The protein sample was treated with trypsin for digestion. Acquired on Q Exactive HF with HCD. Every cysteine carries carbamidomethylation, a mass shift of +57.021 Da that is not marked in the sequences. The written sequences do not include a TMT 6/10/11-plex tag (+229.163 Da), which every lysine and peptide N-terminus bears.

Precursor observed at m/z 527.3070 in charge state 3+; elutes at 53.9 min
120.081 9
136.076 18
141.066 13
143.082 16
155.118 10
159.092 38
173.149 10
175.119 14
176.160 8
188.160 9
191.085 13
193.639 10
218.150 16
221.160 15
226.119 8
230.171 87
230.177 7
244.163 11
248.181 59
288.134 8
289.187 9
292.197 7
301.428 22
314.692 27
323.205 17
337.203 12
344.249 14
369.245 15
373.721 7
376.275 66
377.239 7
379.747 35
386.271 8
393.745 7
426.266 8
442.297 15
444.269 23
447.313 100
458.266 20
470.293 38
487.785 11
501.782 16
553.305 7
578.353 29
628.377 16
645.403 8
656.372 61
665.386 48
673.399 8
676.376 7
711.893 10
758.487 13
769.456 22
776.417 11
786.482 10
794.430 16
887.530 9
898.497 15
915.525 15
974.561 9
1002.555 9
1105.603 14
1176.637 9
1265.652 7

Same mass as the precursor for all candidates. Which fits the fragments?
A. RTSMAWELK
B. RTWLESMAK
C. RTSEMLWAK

(B)
b and y ions matched in the spectrum: 5 for A, 16 for B and 5 for C.

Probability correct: 99%
Assigned peaks: [(159.092, "immonium W"), (193.639, "b1++"), (230.171, "intact tag"), (244.163, "b2++"), (288.134, "internal TW"), (337.203, "b3++"), (376.275, "y1"), (386.271, "b1"), (393.745, "b4++"), (447.313, "y2"), (458.266, "b5++"), (470.293, "b2-NH3"), (501.782, "b6++"), (578.353, "y3"), (645.403, "a3"), (656.372, "b3-NH3"), (665.386, "y4"), (673.399, "b3"), (758.487, "a4"), (769.456, "b4-NH3"), (776.417, "y5-H2O"), (786.482, "b4"), (794.430, "y5"), (887.530, "a5"), (898.497, "b5-NH3"), (915.525, "b5"), (974.561, "a6"), (1002.555, "b6"), (1176.637, "y8-H2O")]